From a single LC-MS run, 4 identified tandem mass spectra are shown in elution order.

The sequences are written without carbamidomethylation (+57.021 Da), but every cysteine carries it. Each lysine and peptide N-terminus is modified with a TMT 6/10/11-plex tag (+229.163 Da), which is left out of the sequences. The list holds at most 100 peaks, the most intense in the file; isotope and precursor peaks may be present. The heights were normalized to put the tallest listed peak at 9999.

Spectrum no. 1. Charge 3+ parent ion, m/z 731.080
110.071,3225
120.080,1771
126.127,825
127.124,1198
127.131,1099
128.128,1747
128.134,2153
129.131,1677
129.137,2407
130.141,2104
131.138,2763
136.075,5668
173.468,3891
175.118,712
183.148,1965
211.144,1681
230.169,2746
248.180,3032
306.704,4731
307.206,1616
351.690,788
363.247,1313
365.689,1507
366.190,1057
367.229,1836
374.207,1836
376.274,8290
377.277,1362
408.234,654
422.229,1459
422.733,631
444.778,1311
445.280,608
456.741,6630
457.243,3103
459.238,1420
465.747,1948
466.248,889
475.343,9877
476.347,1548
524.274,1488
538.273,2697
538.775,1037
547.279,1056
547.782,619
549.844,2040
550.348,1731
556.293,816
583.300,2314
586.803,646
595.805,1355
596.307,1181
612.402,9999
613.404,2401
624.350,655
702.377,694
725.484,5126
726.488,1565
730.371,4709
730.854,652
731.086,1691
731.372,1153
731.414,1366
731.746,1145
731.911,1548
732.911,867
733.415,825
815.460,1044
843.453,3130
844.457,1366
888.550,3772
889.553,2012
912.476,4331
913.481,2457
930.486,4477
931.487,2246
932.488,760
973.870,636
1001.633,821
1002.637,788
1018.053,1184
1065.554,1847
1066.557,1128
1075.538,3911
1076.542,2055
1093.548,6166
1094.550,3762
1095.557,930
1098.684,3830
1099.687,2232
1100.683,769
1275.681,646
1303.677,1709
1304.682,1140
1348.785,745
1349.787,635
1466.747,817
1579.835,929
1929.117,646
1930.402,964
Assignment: HSEFISYPIYLHVK - very strong
Residues whose order the peaks leave open: S2-E3
Identified fragments: 110.071 = immonium H, 120.080 = immonium F, 126.127 = tag reporter, 127.124 = tag reporter, 127.131 = tag reporter, 128.128 = tag reporter, 128.134 = tag reporter, 129.131 = tag reporter, 129.137 = tag reporter, 130.141 = tag reporter, 131.138 = tag reporter, 136.075 = immonium Y, 183.148 = internal PI-CO, 211.144 = internal PI, 230.169 = cleaved tag, 306.704 = y3++, 307.206 = y3++ isotope, 363.247 = y4++, 365.689 = b4++, 366.190 = b4++ isotope, 367.229 = b1, 374.207 = internal YPI, 376.274 = y1, 377.277 = y1 isotope, 422.229 = b5++, 422.733 = b5++ isotope, 444.778 = y5++, 445.280 = y5++ isotope, 456.741 = b6-H2O++, 457.243 = b6-H2O++ isotope, 465.747 = b6++, 466.248 = b6++ isotope, 475.343 = y2, 476.347 = y2 isotope, 538.273 = b7-H2O++, 538.775 = b7-H2O++ isotope, 547.279 = b7++, 547.782 = b7++ isotope, 549.844 = y7++, 550.348 = y7++ isotope, 583.300 = b3, 586.803 = b8-H2O++, 595.805 = b8++, 596.307 = b8++ isotope, 612.402 = y3, 613.404 = y3 isotope, 624.350 = internal PIYLH, 725.484 = y4, 726.488 = y4 isotope, 815.460 = a5, 843.453 = b5, 844.457 = b5 isotope, 888.550 = y5, 889.553 = y5 isotope, 912.476 = b6-H2O, 913.481 = b6-H2O isotope, 930.486 = b6, 931.487 = b6 isotope, 932.488 = b6 2nd isotope, 1001.633 = y6, 1002.637 = y6 isotope, 1065.554 = a7, 1066.557 = a7 isotope, 1075.538 = b7-H2O, 1076.542 = b7-H2O isotope, 1093.548 = b7, 1094.550 = b7 isotope, 1095.557 = b7 2nd isotope, 1098.684 = y7, 1099.687 = y7 isotope, 1100.683 = y7 2nd isotope, 1303.677 = b9, 1304.682 = b9 isotope, 1348.785 = y9, 1349.787 = y9 isotope, 1466.747 = b10, 1579.835 = b11

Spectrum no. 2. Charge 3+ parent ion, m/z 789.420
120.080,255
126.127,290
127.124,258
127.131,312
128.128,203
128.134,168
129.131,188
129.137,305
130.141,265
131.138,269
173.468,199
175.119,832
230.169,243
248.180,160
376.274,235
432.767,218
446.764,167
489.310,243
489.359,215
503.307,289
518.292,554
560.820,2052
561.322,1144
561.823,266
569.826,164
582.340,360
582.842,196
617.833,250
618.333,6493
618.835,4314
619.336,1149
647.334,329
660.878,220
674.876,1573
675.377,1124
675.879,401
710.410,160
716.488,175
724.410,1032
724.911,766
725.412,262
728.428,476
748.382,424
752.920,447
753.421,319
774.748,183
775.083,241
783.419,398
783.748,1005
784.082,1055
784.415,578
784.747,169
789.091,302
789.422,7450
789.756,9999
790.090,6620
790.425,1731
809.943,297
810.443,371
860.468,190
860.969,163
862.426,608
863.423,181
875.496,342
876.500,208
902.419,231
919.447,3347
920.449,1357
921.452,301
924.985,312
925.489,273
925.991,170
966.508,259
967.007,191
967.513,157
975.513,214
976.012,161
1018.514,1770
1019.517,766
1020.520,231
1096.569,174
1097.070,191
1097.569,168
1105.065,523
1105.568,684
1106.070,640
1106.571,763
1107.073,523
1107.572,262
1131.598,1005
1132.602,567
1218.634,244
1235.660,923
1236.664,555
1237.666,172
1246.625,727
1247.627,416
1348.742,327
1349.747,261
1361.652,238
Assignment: YRPVFLDDIVGNTETIER - very strong
Residues whose order the peaks leave open: Y1-F5, I16-E17
Identified fragments: 120.080 = immonium F, 126.127 = tag reporter, 127.124 = tag reporter, 127.131 = tag reporter, 128.128 = tag reporter, 128.134 = tag reporter, 129.131 = tag reporter, 129.137 = tag reporter, 130.141 = tag reporter, 131.138 = tag reporter, 175.119 = y1, 230.169 = cleaved tag, 446.764 = b5++, 503.307 = b6++, 518.292 = y4, 560.820 = b7++, 561.322 = b7++ isotope, 561.823 = b7++ 2nd isotope, 618.333 = b8++, 618.835 = b8++ isotope, 619.336 = b8++ 2nd isotope, 647.334 = y5, 674.876 = b9++, 675.377 = b9++ isotope, 675.879 = b9++ 2nd isotope, 724.410 = b10++, 724.911 = b10++ isotope, 725.412 = b10++ 2nd isotope, 728.428 = b4-NH3, 748.382 = y6, 752.920 = b11++, 753.421 = b11++ isotope, 783.419 = precursor-H2O+++, 783.748 = precursor-NH3+++, 784.082 = precursor-NH3+++ isotope, 784.415 = precursor-NH3+++ 2nd isotope, 784.747 = precursor-NH3+++ 3rd isotope, 789.422 = precursor+++, 789.756 = precursor+++ isotope, 790.090 = precursor+++ 2nd isotope, 790.425 = precursor+++ 3rd isotope, 809.943 = b12++, 810.443 = b12++ isotope, 860.468 = b13++, 860.969 = b13++ isotope, 862.426 = y7, 863.423 = y7 isotope, 875.496 = b5-NH3, 876.500 = b5-NH3 isotope, 902.419 = y8-NH3, 919.447 = y8, 920.449 = y8 isotope, 921.452 = y8 2nd isotope, 924.985 = b14++, 925.489 = b14++ isotope, 925.991 = b14++ 2nd isotope, 966.508 = b15-H2O++, 967.007 = b15-H2O++ isotope, 967.513 = b15-H2O++ 2nd isotope, 975.513 = b15++, 976.012 = b15++ isotope, 1018.514 = y9, 1019.517 = y9 isotope, 1020.520 = y9 2nd isotope, 1096.569 = b17++, 1097.070 = b17++ isotope, 1097.569 = b17++ 2nd isotope, 1131.598 = y10, 1132.602 = y10 isotope, 1218.634 = b8-NH3, 1235.660 = b8, 1236.664 = b8 isotope, 1237.666 = b8 2nd isotope, 1246.625 = y11, 1247.627 = y11 isotope, 1348.742 = b9, 1349.747 = b9 isotope, 1361.652 = y12

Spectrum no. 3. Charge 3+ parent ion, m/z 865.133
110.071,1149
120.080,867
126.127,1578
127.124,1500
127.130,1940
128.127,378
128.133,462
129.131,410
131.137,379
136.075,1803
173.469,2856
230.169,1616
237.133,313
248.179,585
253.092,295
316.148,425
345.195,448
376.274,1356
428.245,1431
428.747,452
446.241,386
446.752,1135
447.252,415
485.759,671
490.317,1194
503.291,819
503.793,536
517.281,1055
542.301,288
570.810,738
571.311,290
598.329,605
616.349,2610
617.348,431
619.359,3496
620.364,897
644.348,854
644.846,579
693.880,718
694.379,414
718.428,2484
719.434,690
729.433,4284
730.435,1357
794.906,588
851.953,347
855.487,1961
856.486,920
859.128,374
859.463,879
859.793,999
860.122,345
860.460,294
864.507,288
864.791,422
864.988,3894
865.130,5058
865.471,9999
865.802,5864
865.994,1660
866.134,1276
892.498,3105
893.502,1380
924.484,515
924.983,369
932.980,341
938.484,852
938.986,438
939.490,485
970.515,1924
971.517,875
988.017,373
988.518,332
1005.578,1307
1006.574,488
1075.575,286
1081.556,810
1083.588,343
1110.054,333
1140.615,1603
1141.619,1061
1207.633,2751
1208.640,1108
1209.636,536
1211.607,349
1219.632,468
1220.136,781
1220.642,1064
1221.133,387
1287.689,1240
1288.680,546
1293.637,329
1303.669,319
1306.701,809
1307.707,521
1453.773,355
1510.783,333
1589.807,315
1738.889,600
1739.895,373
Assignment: DTAVLYLSDVFGLDHVENK - very strong
Residues whose order the peaks leave open: S8-D9
Identified fragments: 110.071 = immonium H, 120.080 = immonium F, 126.127 = tag reporter, 127.124 = tag reporter, 127.130 = tag reporter, 128.127 = tag reporter, 128.133 = tag reporter, 129.131 = tag reporter, 131.137 = tag reporter, 136.075 = immonium Y, 230.169 = cleaved tag, 237.133 = internal HV, 253.092 = internal DH, 316.148 = internal LSD, 345.195 = b1, 376.274 = y1, 428.245 = y5++, 428.747 = y5++ isotope, 446.241 = b2, 485.759 = y6++, 490.317 = y2, 517.281 = b3, 542.301 = y7++, 570.810 = y8++, 571.311 = y8++ isotope, 616.349 = b4, 617.348 = b4 isotope, 619.359 = y3, 620.364 = y3 isotope, 644.348 = y9++, 644.846 = y9++ isotope, 693.880 = y10++, 694.379 = y10++ isotope, 718.428 = y4, 719.434 = y4 isotope, 729.433 = b5, 730.435 = b5 isotope, 794.906 = y12++, 855.487 = y5, 856.486 = y5 isotope, 859.128 = precursor-H2O+++, 859.463 = precursor-NH3+++, 859.793 = precursor-NH3+++ isotope, 860.122 = precursor-NH3+++ 2nd isotope, 860.460 = precursor-NH3+++ 3rd isotope, 865.130 = precursor+++, 865.471 = precursor+++ isotope, 865.802 = precursor+++ 2nd isotope, 866.134 = precursor+++ 3rd isotope, 892.498 = b6, 893.502 = b6 isotope, 932.980 = y14++, 938.484 = b15++, 938.986 = b15++ isotope, 939.490 = b15++ 2nd isotope, 970.515 = y6, 971.517 = y6 isotope, 988.017 = b16++, 988.518 = b16++ isotope, 1005.578 = b7, 1006.574 = b7 isotope, 1083.588 = y7, 1140.615 = y8, 1141.619 = y8 isotope, 1207.633 = b9, 1208.640 = b9 isotope, 1209.636 = b9 2nd isotope, 1287.689 = y9, 1306.701 = b10, 1307.707 = b10 isotope, 1453.773 = b11, 1510.783 = b12, 1738.889 = b14, 1739.895 = b14 isotope

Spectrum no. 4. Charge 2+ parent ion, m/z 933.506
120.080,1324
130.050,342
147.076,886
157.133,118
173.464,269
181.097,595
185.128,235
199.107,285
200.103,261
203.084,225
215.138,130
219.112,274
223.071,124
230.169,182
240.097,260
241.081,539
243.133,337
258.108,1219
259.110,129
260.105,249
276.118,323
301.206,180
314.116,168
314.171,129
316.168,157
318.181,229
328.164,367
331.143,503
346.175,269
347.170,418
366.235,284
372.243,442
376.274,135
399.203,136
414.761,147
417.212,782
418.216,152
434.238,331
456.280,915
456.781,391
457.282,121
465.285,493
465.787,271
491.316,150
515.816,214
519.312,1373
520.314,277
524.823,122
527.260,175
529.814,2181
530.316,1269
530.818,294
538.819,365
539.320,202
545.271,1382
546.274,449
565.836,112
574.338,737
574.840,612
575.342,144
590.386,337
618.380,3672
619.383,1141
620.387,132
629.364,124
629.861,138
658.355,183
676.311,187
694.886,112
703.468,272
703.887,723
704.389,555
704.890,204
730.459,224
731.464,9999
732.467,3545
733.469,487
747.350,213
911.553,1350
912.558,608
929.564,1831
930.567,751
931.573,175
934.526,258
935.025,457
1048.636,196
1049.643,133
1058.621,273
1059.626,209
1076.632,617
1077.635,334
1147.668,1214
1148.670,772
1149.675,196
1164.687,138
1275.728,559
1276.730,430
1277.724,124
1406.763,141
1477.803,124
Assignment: AAFVLPTFAQMALEQ - very strong
Residues whose order the peaks leave open: P6-T7
Identified fragments: 120.080 = immonium F, 147.076 = y1, 157.133 = internal AL-CO, 181.097 = internal PT-H2O, 185.128 = internal AL, 199.107 = internal PT, 200.103 = internal AQ, 203.084 = internal MA, 215.138 = internal LE-CO, 219.112 = internal AF, 230.169 = cleaved tag, 243.133 = internal LE, 258.108 = y2-H2O, 259.110 = y2-H2O isotope, 260.105 = internal QM, 276.118 = y2, 301.206 = b1, 314.171 = internal ALE, 316.168 = internal MAL, 318.181 = internal AFV, 328.164 = internal PTF-H2O, 331.143 = internal AQM, 346.175 = internal PTF, 347.170 = internal FAQ, 372.243 = b2, 417.212 = internal PTFA, 418.216 = internal PTFA isotope, 457.282 = internal FVLP, 491.316 = a3, 519.312 = b3, 520.314 = b3 isotope, 545.271 = internal PTFAQ, 546.274 = internal PTFAQ isotope, 590.386 = a4, 618.380 = b4, 619.383 = b4 isotope, 620.387 = b4 2nd isotope, 676.311 = internal PTFAQM, 703.468 = a5, 731.464 = b5, 732.467 = b5 isotope, 733.469 = b5 2nd isotope, 911.553 = b7-H2O, 912.558 = b7-H2O isotope, 929.564 = b7, 930.567 = b7 isotope, 931.573 = b7 2nd isotope, 1048.636 = a8, 1049.643 = a8 isotope, 1058.621 = b8-H2O, 1059.626 = b8-H2O isotope, 1076.632 = b8, 1077.635 = b8 isotope, 1147.668 = b9, 1148.670 = b9 isotope, 1149.675 = b9 2nd isotope, 1275.728 = b10, 1276.730 = b10 isotope, 1277.724 = b10 2nd isotope, 1406.763 = b11, 1477.803 = b12

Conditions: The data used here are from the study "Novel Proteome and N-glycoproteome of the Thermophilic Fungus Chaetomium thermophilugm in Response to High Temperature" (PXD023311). Taxon: Thermochaetoides thermophila. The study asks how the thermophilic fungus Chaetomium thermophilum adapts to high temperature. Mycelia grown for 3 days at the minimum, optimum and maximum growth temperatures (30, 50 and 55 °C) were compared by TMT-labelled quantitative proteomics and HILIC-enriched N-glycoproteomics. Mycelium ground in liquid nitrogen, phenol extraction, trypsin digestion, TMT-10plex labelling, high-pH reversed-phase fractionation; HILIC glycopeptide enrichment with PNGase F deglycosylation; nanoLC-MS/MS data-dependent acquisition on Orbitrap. Sample conditions: strain: CGMCC 3.17990; material: mycelium; medium: CCM medium; time: 3 days growth; temperature: 30, 50 and 55 °C mixed in one TMT set; fraction: 1. Enzyme: trypsin. Measured on Q Exactive Plus (HCD).